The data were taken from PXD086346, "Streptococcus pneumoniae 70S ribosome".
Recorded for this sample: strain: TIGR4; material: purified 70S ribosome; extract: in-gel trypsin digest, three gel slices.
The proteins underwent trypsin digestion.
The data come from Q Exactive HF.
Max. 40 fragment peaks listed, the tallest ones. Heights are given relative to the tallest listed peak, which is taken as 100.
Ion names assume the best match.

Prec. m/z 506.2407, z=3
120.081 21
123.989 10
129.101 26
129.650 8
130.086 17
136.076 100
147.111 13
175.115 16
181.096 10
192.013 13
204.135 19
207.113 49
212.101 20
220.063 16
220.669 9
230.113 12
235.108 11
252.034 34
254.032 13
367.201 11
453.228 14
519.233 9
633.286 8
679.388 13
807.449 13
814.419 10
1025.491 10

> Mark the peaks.
147.111 [y(1)] | 204.135 [y(2)] | 367.201 [y(3)] | 814.419 [y(7)] | 1025.491 [y(9)] | 235.108 [b(2)] | 129.101 [y(1)-H2O] | 130.086 [y(1)-NH3] | 633.286 [y(11)-NH3^2] | 207.113 [a(2)] | 212.101 [PN internal] | 120.081 [immonium F] | 136.076 [immonium Y]

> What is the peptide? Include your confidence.
AYQEPNKDGFYGK (confident, 99%)